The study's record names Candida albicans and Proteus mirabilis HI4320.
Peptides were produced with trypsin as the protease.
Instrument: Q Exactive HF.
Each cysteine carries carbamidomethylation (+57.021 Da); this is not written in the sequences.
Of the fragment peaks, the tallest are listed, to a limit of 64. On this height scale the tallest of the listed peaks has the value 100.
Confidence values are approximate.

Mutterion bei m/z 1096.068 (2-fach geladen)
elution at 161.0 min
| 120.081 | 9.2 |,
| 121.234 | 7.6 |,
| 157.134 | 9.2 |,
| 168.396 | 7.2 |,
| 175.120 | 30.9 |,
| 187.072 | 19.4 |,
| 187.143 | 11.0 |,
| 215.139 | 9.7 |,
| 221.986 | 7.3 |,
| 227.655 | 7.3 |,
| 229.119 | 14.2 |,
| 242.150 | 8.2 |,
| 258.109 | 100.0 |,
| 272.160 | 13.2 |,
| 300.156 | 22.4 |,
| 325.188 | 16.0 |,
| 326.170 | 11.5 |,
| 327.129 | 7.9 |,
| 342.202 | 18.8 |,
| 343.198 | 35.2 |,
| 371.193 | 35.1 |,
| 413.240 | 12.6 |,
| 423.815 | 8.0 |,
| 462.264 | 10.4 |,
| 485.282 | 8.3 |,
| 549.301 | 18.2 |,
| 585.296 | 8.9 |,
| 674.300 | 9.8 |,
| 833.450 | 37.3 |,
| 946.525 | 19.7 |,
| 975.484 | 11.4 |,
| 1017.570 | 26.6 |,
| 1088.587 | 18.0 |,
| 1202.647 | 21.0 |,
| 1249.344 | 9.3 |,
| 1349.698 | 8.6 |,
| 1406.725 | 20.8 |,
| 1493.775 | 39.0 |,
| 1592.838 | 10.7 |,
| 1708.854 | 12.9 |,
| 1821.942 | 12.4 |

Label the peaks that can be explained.
immonium F = 120.081 | y1 = 175.120 | b2 = 187.072 | internal LD = 229.119 | internal ALG = 242.150 | b3 = 258.109 | internal DAI = 300.156 | internal ILD = 342.202 | a4 = 343.198 | b4 = 371.193 | internal DAIL = 413.240 | y4 = 462.264 | y5 = 549.301 | y8 = 833.450 | y9 = 946.525 | y10 = 1017.570 | y12 = 1202.647 | y13 = 1349.698 | y14 = 1406.725 | y15 = 1493.775 | y16 = 1592.838

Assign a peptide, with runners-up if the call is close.
ADAILDVSGFNAALGNLSSTVR
Posterior probability: 0.99